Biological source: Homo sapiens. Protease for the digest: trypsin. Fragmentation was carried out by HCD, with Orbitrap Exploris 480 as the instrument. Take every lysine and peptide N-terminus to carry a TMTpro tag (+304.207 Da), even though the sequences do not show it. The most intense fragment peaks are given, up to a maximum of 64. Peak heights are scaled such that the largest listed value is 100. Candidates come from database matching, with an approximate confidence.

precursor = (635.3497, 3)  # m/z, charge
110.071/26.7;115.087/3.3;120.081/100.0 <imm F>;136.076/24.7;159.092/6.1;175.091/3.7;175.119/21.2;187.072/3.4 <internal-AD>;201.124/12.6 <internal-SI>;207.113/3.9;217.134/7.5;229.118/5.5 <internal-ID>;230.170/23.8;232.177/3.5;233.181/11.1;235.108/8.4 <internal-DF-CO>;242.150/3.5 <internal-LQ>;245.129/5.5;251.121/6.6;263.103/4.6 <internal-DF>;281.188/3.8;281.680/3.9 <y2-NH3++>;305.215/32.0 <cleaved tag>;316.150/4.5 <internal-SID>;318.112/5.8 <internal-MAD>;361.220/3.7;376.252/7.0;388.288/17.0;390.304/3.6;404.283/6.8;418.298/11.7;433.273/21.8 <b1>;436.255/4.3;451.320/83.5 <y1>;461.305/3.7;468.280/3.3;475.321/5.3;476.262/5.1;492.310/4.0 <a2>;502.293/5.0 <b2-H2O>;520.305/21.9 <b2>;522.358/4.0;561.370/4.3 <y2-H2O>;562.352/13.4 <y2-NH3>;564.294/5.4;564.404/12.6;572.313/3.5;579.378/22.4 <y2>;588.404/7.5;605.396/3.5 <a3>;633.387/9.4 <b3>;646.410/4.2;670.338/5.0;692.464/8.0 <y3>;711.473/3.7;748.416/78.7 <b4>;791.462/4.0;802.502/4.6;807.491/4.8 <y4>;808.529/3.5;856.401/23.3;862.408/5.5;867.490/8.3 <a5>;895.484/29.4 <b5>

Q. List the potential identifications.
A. QSIDFMADLQK
ID confidence: firm
Not ruled out: -

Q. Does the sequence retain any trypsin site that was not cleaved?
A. Missed cleavages: none.

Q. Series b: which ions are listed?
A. b1, b2, b3, b4 and b5.